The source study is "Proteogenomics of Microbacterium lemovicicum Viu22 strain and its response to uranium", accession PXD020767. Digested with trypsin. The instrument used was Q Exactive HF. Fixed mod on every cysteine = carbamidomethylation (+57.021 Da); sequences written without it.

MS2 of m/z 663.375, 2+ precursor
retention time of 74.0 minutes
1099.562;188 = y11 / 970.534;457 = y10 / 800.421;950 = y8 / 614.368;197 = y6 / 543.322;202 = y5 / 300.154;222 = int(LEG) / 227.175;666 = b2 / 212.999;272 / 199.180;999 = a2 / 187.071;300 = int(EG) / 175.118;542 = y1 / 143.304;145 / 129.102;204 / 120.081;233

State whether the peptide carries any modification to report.
None to report.

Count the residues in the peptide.
13 residues in total.

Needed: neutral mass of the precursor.
Take the m/z, subtract 1.00728, multiply what remains by 2, and you get 1324.735 Da.

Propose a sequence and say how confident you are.
1. LLEGLGEAASPLR: 0.99

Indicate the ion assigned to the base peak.
What appears at m/z 199.180 is a2, namely the first 2 residues (LL), charge 1+, minus CO.